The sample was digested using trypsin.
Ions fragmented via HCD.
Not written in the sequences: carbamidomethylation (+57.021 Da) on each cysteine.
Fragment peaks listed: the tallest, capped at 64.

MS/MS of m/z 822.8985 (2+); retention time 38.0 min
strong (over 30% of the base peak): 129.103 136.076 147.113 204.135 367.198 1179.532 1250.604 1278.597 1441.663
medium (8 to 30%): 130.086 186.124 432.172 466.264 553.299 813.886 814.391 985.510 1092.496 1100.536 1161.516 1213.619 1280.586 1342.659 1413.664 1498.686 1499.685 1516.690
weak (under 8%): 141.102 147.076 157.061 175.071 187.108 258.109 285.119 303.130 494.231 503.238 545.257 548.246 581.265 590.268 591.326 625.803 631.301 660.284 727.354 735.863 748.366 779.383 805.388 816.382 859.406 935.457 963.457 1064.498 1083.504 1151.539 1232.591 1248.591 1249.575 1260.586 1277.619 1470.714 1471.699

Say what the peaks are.
- 204.14: y2
- 367.20: y3
- 1278.60: b11
- 1250.60: a11
- 136.08: imm Y
- 129.10: y1-H2O
- 1441.66: b12
- 1179.53: b10
- 147.11: y1
- 1413.66: a12
- 1092.50: b9
- 130.09: y1-NH3
- 186.12: y2-H2O
- 432.17: b4
- 1499.69: b13 iso1
- 1498.69: b13
- 1161.52: b10-H2O
- 553.30: y5
- 814.39: precursor-NH3^2
- 1100.54: y9
- 985.51: y8
- 1342.66: y11
- 1213.62: y10
- 466.26: y4
- 813.89: precursor-H2O^2
- 187.11: y2-NH3
- 1151.54: a10
- 816.38: b7
- 258.11: internal QE
- 285.12: b3-H2O
- 727.35: y12-NH3^2
- 590.27: b10^2
- 303.13: b3
- 581.27: b10-H2O^2
- 1470.71: y12
- 1260.59: b11-H2O
- 147.08: a2
- 963.46: b8
- 1064.50: a9
- 735.86: y12^2
- 175.07: b2
- 779.38: y13^2
- 1083.50: y9-NH3
- 548.25: internal DRFE
- 660.28: b6
- 545.26: b5
- 157.06: b2-H2O
- 935.46: a8

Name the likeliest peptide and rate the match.
SSQEIDRFESVYGK
P(correct): 99%
Also possible: nothing close